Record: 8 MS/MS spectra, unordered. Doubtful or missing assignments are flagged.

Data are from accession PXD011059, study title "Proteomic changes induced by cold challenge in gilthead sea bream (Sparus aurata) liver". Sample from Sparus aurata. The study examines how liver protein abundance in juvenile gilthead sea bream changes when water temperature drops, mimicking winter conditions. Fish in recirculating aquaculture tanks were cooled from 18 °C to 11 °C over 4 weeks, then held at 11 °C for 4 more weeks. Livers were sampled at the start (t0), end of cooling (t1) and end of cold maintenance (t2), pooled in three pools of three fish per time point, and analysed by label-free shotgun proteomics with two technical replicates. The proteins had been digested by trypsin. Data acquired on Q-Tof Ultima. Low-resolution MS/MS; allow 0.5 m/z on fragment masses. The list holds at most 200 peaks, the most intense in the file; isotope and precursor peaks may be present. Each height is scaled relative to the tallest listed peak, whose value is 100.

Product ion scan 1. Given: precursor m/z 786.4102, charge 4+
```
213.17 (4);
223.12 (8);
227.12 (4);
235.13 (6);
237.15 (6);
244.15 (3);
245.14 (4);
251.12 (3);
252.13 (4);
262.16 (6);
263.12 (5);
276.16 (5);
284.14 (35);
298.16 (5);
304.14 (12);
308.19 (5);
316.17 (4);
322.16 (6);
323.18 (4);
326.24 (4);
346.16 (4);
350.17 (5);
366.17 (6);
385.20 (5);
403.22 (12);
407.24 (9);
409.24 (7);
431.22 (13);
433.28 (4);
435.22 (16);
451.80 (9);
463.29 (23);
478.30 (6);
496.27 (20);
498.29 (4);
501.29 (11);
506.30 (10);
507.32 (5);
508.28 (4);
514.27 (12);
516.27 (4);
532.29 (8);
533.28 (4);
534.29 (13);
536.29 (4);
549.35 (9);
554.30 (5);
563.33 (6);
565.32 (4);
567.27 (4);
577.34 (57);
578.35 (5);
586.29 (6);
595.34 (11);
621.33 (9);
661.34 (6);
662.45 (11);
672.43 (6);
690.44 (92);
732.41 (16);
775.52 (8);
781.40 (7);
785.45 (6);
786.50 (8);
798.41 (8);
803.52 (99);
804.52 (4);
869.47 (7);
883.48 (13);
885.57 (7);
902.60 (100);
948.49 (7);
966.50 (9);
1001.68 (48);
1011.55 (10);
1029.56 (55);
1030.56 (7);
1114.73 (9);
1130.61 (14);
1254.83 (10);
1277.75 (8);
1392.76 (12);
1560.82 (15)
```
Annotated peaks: 237.15 (b2-18); 244.15 (y2-18); 245.14 (y2-17); 262.16 (y2); 308.19 (b3-18); 326.24 (b3); 409.24 (y3); 435.22 (a4); 451.80 (b8^2); 463.29 (b4); 478.30 (y4-18); 496.27 (y4); 501.29 (b9^2); 549.35 (a5); 577.34 (b5); 595.34 (y5); 662.45 (a6); 672.43 (b6-18); 690.44 (b6); 732.41 (y6); 775.52 (a7); 803.52 (b7 or y7); 883.48 (b24^3); 885.57 (b8-17); 902.60 (b8); 1001.68 (b9); 1011.55 (y9-18); 1029.56 (y9); 1030.56 (y9 iso1); 1114.73 (b10); 1130.61 (y10); 1254.83 (b12-18); 1277.75 (y11); 1392.76 (y12); 1560.82 (y14)
Peptide call: (+27.99)-ILAHNLIVVIASYFPADFTPEAHVSFDK
Posterior probability: 80%
Close rivals: another sequence or form 20%

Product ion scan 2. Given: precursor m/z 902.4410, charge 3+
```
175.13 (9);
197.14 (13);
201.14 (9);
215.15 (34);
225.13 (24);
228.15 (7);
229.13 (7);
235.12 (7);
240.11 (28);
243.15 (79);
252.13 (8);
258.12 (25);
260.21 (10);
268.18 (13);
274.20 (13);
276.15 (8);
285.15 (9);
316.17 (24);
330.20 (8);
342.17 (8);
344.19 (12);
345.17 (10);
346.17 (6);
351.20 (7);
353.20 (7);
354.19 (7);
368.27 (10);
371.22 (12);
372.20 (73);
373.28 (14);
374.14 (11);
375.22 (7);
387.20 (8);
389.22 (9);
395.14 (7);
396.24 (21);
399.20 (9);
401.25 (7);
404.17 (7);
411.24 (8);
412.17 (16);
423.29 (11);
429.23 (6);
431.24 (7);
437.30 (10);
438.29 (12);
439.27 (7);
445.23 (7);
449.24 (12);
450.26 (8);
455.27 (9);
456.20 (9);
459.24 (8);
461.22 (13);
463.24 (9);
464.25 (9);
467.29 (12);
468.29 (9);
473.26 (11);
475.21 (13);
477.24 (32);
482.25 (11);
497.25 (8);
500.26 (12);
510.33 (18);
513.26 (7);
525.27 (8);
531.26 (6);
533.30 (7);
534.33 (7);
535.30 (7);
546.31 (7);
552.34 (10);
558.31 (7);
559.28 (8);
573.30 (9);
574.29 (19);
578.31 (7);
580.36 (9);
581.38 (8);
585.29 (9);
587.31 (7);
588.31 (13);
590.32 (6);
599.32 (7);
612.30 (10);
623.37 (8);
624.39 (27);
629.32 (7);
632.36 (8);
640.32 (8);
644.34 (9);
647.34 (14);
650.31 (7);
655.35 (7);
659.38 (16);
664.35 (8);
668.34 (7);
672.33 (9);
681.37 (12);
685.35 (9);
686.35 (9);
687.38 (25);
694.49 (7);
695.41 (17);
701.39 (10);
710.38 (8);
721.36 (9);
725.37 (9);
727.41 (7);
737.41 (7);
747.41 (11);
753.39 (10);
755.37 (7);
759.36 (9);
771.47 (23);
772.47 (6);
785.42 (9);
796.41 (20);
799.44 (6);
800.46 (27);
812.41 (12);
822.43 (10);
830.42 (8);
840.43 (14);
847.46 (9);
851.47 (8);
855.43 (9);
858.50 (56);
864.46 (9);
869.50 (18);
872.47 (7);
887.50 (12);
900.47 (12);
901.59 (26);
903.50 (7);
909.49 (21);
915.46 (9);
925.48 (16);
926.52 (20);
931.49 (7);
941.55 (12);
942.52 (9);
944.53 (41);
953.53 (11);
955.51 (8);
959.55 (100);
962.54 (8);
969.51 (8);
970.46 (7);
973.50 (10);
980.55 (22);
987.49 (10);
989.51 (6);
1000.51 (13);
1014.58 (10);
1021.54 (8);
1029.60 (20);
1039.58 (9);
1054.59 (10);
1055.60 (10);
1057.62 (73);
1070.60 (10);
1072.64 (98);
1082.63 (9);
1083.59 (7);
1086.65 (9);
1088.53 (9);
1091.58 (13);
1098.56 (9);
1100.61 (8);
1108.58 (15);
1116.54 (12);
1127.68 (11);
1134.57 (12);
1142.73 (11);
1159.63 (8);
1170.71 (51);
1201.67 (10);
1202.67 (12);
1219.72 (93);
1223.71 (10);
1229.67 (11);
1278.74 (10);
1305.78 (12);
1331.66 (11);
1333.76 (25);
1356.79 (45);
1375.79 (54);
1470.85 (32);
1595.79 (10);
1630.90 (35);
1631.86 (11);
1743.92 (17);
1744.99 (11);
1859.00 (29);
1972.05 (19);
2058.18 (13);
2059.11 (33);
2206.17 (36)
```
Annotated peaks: 175.13 (y1); 215.15 (a2); 225.13 (b2-18); 243.15 (b2); 274.20 (y2); 344.19 (a3); 354.19 (b3-18); 372.20 (b3); 373.28 (y3); 482.25 (b4-18); 500.26 (b4); 510.33 (y4); 624.39 (y5); 629.32 (b5-18); 647.34 (b5); 771.47 (y6); 772.47 (y6 iso1); 830.42 (b7-17); 847.46 (b7); 858.50 (y7); 872.47 (y14^2); 941.55 (y8-18); 944.53 (b8-18); 959.55 (y8); 962.54 (b8); 1054.59 (y9-18); 1057.62 (b9-18); 1072.64 (y9); 1098.56 (b18^2); 1201.67 (y10-18); 1202.67 (y10-17); 1219.72 (y10); 1331.66 (b11-18); 1356.79 (y11); 1470.85 (y12); 1630.90 (y13); 1631.86 (y13 iso1); 1743.92 (y14); 1744.99 (y14 iso1); 1859.00 (y15); 1972.05 (y16); 2059.11 (y17); 2206.17 (y18)
Peptide call: (+27.99)-TIEQFSLDIC(+57.02)NHFLTSFNHVVR
Posterior probability: 85%
Close rivals: another sequence or form 15%
Monoisotopic mass: 2704.3068 Da
Precursor error: -2.1 ppm
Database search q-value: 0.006
Order not shown by the fragments: T1-I2

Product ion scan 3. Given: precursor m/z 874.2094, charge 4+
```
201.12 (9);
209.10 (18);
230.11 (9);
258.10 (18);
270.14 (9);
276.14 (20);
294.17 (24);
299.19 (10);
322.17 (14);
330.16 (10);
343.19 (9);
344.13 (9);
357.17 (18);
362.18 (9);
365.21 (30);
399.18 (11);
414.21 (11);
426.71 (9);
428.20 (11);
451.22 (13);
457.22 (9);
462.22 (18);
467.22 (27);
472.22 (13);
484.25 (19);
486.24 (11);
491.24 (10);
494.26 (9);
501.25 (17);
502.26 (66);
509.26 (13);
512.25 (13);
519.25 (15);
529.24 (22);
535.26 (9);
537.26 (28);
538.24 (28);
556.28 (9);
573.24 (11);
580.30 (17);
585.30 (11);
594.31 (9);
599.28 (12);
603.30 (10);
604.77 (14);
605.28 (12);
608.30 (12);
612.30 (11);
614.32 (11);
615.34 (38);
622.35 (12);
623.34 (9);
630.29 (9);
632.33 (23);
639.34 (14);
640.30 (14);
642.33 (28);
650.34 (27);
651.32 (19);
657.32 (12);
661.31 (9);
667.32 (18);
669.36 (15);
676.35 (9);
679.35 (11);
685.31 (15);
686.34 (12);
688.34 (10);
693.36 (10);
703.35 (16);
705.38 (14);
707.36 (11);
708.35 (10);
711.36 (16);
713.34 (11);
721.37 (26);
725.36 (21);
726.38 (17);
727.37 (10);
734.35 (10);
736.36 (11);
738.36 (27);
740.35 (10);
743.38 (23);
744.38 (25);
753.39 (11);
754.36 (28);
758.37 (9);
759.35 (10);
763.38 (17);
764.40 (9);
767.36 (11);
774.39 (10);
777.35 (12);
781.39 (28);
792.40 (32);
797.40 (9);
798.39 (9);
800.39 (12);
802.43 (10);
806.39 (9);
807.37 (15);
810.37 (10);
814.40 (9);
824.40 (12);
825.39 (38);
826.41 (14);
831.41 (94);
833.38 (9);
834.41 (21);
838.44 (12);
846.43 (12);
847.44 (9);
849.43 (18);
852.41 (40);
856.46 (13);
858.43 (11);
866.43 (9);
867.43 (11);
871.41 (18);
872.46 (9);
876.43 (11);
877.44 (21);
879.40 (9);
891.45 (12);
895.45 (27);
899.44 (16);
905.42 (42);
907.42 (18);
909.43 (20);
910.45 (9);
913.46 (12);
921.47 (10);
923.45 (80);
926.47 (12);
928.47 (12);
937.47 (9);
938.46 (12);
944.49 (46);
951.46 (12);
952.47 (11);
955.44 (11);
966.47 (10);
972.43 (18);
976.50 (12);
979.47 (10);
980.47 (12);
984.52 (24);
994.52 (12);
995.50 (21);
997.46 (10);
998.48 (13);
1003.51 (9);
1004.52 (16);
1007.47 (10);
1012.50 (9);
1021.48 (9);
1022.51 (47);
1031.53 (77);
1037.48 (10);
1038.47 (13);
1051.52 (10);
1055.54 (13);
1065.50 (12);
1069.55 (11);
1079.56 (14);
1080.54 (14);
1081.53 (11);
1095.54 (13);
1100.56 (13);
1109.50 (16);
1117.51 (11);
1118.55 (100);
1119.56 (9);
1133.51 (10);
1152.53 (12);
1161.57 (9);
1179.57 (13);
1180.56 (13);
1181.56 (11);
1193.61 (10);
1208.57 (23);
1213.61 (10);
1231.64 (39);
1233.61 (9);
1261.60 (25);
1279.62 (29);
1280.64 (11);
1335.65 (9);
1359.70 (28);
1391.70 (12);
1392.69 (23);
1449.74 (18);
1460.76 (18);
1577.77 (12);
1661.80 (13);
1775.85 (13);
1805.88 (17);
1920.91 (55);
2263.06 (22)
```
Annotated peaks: 276.14 (b2-18 or y2-18); 294.17 (y2 or b2); 365.21 (y3); 426.71 (b8^2); 462.22 (b9^2); 484.25 (y4-18); 502.26 (y4); 509.26 (a5); 519.25 (b5-18); 537.26 (b5); 604.77 (b12^2); 615.34 (y5); 622.35 (a6); 632.33 (b6-18); 650.34 (b6); 744.38 (y6); 753.39 (a7); 763.38 (b7-18); 781.39 (b7); 814.40 (y7-17); 831.41 (y7); 834.41 (b8-18); 852.41 (b8); 905.42 (y27^3 or b9-18); 923.45 (b9); 926.47 (y8-18); 944.49 (y8); 1004.52 (b10-18); 1022.51 (b10); 1031.53 (y9); 1051.52 (y20^2 or a11); 1079.56 (b11); 1100.56 (y10-18); 1118.55 (y10); 1119.56 (y10 iso1); 1208.57 (b12); 1213.61 (y11-18); 1231.64 (y11); 1261.60 (b13-18); 1279.62 (b13); 1280.64 (b13 iso1); 1359.70 (y13); 1392.69 (b14); 1449.74 (b15); 1460.76 (y14); 1577.77 (b16); 1805.88 (b18); 1920.91 (b19); 2263.06 (b23)
Peptide call: (+27.99)-KHGSVIMAAVGEAIGKIDDLTGALSSLSELHAFK
Posterior probability: 75%
Close rivals: another sequence or form 25%

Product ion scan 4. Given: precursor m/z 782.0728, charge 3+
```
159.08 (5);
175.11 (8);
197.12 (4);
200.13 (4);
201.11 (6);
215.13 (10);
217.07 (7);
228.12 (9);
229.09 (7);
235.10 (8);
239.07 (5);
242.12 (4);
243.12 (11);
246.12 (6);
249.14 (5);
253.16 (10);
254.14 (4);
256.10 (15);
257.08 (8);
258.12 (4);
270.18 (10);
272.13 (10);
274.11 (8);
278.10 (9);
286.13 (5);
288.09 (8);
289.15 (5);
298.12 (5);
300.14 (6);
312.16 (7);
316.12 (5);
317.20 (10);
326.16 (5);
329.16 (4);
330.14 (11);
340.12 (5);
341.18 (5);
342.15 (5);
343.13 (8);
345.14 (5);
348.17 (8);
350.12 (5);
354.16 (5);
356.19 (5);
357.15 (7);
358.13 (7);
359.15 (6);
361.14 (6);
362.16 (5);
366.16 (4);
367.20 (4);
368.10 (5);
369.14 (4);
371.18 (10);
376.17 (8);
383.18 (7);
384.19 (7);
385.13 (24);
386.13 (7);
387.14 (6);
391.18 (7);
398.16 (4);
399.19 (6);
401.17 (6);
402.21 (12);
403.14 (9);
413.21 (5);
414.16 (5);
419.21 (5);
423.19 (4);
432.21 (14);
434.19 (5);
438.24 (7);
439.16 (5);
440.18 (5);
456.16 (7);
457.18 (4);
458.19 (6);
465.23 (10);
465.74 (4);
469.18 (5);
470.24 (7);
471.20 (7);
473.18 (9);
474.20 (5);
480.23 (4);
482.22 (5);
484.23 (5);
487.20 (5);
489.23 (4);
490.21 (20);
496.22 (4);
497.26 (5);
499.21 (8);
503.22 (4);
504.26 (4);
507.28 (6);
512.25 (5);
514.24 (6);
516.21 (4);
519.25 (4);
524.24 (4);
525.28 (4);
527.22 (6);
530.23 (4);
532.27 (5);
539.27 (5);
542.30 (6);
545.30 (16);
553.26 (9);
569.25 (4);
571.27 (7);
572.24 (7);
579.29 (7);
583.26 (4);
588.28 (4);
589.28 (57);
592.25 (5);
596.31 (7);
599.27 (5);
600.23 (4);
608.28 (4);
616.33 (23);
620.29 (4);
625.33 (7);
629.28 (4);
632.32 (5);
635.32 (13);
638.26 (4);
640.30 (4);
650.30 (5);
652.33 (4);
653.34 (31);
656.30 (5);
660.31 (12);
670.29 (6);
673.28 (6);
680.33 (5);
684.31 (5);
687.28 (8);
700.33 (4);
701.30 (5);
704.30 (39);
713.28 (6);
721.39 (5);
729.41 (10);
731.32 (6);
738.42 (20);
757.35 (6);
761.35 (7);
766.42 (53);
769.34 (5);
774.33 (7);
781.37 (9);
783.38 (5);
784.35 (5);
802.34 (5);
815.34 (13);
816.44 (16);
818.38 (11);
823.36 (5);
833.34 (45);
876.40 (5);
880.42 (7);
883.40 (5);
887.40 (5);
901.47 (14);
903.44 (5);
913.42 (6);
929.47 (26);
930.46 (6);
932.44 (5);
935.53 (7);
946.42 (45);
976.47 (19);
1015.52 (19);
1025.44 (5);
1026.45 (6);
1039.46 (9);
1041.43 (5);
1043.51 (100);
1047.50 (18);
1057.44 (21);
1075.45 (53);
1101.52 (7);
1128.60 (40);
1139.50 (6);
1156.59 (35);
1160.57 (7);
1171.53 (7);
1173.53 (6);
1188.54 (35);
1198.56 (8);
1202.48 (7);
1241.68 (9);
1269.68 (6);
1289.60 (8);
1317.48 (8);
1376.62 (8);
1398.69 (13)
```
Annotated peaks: 243.12 (a2 or y2-17); 253.16 (b2-18); 317.20 (y3); 371.18 (y4-17); 385.13 (b3); 386.13 (b3 iso1); 553.26 (y10^2); 616.33 (y6); 731.32 (y7); 1043.51 (b19^2)
Peptide call: (+27.99)-NKNILTSEVVIPNYDVEAGLK
Posterior probability: 25%
Close rivals: NKNILTSEVVIPNYDVEAGLK(+27.99) 15%; another sequence or form 60%

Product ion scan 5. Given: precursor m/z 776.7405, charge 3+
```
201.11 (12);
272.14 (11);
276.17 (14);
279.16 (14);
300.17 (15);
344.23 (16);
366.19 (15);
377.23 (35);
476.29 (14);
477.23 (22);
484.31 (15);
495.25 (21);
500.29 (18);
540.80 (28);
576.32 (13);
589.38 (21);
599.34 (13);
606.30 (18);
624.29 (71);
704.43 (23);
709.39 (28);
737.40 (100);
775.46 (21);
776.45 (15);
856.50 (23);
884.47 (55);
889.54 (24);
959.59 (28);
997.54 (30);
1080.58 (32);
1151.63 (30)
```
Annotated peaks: 276.17 (y2); 279.16 (b2); 366.19 (b3); 377.23 (y3); 476.29 (y4); 477.23 (b4-18); 495.25 (b4); 576.32 (b10-18^2); 589.38 (y5); 606.30 (b5-18); 624.29 (b5); 704.43 (y6); 709.39 (a6); 737.40 (b6); 856.50 (a7); 884.47 (b7); 959.59 (y9); 997.54 (b8); 1080.58 (b9-18); 1151.63 (b10-18)
Peptide call: (+27.99)-HISEEIFLTAAEALADLVTEK
Posterior probability: 90%
Monoisotopic mass: 2327.1897 Da
Precursor error: +4.3 ppm
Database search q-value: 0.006
Order not shown by the fragments: H1-I2, T9-E12, A13-A15, E20-K21

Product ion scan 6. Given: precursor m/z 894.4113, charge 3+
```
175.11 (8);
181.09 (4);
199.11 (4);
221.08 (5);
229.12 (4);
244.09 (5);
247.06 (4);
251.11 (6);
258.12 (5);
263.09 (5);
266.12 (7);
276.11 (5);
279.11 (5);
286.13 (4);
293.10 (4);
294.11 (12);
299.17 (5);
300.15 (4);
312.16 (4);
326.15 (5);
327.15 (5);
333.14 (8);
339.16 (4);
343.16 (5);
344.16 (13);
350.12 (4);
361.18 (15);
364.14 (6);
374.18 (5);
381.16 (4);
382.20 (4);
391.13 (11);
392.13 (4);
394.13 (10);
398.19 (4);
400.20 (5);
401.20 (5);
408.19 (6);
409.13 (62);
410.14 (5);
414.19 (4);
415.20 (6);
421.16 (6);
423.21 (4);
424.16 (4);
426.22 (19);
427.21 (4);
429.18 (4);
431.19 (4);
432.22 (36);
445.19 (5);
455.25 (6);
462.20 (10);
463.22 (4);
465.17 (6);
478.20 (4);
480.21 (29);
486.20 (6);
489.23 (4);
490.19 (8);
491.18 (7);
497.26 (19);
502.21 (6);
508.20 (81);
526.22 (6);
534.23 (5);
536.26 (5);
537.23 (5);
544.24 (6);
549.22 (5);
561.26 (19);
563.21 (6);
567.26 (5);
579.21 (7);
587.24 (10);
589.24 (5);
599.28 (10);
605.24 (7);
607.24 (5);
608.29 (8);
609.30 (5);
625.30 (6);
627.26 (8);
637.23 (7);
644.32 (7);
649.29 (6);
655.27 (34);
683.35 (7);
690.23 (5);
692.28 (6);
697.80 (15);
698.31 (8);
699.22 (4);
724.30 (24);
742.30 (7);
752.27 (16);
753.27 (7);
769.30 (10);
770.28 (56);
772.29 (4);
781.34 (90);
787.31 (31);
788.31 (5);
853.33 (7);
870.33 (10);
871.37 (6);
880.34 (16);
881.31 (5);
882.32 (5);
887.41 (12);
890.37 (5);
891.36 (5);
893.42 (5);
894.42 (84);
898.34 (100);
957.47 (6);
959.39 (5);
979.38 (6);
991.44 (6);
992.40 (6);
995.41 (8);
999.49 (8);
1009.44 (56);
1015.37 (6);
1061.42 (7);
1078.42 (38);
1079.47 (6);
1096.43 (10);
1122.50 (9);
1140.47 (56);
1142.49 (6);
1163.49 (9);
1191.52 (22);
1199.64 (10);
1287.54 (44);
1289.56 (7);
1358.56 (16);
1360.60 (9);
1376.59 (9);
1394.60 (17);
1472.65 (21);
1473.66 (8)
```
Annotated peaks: 175.11 (y1); 266.12 (a2); 276.11 (b2-18); 294.11 (b2); 343.16 (y2-18); 344.16 (y2-17); 361.18 (y2); 381.16 (a3); 391.13 (b3-18 or y6^2); 409.13 (b3); 410.14 (b3 iso1); 414.19 (y3-18); 415.20 (y3-17); 432.22 (y3); 480.21 (a4); 490.19 (b4-18); 508.20 (b4); 544.24 (y4-17); 561.26 (y4); 627.26 (a5); 637.23 (b5-18); 655.27 (b5); 697.80 (b12^2); 724.30 (y5); 752.27 (b6-18); 770.28 (b6); 781.34 (y6); 870.33 (a7); 880.34 (b7-18); 898.34 (b7); 979.38 (b17^2); 991.44 (y8-18); 992.40 (y8-17); 995.41 (b8); 1009.44 (y8); 1078.42 (b9-18 or y18-18^2); 1096.43 (b9); 1122.50 (y9-18); 1140.47 (y9); 1191.52 (b10-18); 1287.54 (y10); 1358.56 (y11); 1376.59 (b12-18); 1394.60 (b12); 1472.65 (y12); 1473.66 (y12 iso1)
Peptide call: (+27.99)-HQDVFDQPTLNAFMDLGYEAWR
Posterior probability: 70%
Close rivals: another sequence or form 30%

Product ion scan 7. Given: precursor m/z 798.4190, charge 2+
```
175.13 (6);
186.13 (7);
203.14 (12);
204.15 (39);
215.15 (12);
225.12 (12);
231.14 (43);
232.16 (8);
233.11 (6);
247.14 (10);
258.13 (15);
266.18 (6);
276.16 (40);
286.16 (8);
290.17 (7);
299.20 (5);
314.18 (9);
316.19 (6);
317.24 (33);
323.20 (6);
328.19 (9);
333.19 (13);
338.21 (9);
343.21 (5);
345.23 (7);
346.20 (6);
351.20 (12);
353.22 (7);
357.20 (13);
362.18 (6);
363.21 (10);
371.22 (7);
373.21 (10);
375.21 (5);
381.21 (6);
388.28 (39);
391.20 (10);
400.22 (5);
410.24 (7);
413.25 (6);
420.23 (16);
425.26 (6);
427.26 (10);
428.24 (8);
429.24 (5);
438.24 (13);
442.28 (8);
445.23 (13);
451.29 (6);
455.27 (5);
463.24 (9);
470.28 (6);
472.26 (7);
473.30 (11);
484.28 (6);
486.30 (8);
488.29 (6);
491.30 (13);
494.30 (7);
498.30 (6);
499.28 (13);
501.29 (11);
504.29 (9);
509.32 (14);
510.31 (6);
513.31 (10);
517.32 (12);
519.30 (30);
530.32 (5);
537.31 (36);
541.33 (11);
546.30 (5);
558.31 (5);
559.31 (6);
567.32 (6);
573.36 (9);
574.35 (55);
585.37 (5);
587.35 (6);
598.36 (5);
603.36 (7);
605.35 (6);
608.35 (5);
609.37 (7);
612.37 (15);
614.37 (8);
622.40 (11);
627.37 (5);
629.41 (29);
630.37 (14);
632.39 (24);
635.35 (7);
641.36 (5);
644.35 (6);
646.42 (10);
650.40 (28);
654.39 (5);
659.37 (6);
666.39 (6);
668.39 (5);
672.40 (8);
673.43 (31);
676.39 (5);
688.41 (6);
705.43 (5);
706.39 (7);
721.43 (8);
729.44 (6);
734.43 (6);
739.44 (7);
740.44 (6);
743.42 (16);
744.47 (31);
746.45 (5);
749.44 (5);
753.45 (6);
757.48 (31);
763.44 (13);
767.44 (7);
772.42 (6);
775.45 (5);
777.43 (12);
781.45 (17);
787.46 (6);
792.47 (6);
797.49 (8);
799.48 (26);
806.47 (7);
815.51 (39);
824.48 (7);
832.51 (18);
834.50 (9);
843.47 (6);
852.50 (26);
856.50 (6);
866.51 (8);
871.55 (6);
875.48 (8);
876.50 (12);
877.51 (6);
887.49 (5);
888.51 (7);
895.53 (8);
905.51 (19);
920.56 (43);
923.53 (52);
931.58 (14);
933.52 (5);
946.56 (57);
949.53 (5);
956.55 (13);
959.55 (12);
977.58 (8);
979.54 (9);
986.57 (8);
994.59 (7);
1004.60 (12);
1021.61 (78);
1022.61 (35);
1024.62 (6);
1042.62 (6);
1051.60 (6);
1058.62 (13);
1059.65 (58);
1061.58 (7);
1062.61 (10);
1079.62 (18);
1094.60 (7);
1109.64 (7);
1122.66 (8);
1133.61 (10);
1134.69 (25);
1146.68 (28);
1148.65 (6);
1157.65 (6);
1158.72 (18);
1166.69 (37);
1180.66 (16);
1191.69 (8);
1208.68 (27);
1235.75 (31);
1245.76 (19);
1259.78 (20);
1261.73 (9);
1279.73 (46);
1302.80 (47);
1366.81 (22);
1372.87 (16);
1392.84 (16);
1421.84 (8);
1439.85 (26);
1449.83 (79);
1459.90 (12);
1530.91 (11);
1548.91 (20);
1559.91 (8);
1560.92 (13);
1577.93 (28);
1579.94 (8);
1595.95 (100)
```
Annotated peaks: 186.13 (y2-18); 204.15 (y2); 266.18 (a2); 276.16 (b2-18); 317.24 (y3); 323.20 (a3); 333.19 (b3-18); 351.20 (b3); 388.28 (y4); 410.24 (a4); 420.23 (b4-18); 438.24 (b4); 509.32 (a5); 517.32 (y5); 519.30 (b5-18); 537.31 (b5); 574.35 (y6); 622.40 (a6); 632.39 (b6-18); 650.40 (b6); 673.43 (y7); 744.47 (y8); 753.45 (a7); 763.44 (b7-18); 781.45 (b7); 815.51 (y9); 824.48 (a8); 834.50 (b8-18); 852.50 (b8); 895.53 (a9); 905.51 (b9-18); 923.53 (b9); 946.56 (y10); 994.59 (a10); 1004.60 (b10-18); 1042.62 (y11-17); 1051.60 (a11); 1059.65 (y11); 1061.58 (b11-18); 1062.61 (b11-17); 1079.62 (b11); 1158.72 (y12); 1180.66 (a12); 1191.69 (b12-17); 1208.68 (b12); 1245.76 (y13); 1261.73 (b13-18); 1279.73 (b13); 1302.80 (y14); 1392.84 (b14); 1421.84 (y15-18 or a15); 1439.85 (y15); 1449.83 (b15)
Peptide call: (+27.99)-KHGSVIMAAVGEAIGK
Posterior probability: 85%
Close rivals: another sequence or form 15%
Monoisotopic mass: 1594.8501 Da
Precursor error: -16.7 ppm
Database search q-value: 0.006
Order not shown by the fragments: none

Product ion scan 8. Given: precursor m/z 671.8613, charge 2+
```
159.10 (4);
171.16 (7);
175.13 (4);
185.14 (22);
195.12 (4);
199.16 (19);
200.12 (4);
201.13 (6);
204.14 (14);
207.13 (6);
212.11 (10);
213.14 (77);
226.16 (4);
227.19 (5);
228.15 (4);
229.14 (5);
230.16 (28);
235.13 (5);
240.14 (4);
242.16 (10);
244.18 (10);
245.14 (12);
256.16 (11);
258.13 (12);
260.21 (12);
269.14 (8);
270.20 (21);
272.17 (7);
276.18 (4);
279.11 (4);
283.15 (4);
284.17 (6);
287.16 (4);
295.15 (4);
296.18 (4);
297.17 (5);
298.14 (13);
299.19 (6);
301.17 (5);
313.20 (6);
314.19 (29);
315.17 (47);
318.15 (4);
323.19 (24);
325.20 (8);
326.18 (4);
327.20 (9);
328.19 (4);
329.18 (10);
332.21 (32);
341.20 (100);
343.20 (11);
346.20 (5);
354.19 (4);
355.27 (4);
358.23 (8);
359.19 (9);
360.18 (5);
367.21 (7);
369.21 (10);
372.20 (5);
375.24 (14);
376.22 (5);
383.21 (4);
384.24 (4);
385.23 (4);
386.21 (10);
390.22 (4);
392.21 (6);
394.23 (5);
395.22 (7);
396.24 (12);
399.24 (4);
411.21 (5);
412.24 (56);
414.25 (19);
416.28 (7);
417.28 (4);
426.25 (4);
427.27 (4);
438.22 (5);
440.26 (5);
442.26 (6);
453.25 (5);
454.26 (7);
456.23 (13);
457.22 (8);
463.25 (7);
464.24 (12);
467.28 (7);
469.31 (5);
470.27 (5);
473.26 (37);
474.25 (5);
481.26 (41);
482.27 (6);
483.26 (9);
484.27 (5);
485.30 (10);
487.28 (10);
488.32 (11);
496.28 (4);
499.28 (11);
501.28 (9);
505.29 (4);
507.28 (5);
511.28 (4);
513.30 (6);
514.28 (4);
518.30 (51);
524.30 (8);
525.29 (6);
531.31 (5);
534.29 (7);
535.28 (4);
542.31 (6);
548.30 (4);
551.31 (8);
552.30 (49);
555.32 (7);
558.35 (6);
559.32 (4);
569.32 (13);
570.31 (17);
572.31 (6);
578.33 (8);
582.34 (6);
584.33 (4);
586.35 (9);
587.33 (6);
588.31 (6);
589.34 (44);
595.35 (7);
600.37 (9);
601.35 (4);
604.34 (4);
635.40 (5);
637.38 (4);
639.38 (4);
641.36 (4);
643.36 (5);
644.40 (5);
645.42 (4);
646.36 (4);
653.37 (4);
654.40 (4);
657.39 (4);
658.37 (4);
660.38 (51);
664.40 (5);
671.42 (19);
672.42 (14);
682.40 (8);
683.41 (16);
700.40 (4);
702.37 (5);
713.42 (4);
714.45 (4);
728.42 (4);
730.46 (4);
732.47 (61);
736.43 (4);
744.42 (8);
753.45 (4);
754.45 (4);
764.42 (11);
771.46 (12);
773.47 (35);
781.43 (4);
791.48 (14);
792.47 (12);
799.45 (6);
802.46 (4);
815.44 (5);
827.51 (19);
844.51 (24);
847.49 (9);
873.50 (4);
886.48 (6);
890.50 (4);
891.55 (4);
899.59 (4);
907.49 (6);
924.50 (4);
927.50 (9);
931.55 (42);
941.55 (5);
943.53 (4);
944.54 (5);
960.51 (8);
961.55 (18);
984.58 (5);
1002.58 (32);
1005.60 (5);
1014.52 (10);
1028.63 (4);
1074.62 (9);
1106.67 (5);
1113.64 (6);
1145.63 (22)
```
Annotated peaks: 159.10 (imm W); 185.14 (a2); 195.12 (b2-18); 204.14 (y2); 213.14 (b2); 313.20 (a3); 314.19 (y3-18); 315.17 (y3-17); 323.19 (b3-18); 332.21 (y3); 341.20 (b3); 394.23 (b4-18); 395.22 (b4-17); 412.24 (b4); 481.26 (b5-18); 499.28 (b5); 501.28 (y4-17); 518.30 (y4); 552.30 (b6-18); 570.31 (b6); 572.31 (y5-17); 589.34 (y5); 643.36 (y6-17); 660.38 (y6); 683.41 (b7); 736.43 (b8-18); 754.45 (b8); 773.47 (y7); 827.51 (y8-17); 844.51 (y8); 931.55 (y9); 984.58 (y10-18); 1002.58 (y10); 1113.64 (y11-17)
Peptide call: (+27.99)-ALQASALAAWQGK
Posterior probability: 85%
Close rivals: another sequence or form 15%
Monoisotopic mass: 1341.7041 Da
Precursor error: +2.9 ppm
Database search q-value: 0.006
Order not shown by the fragments: A1-L2, G12-K13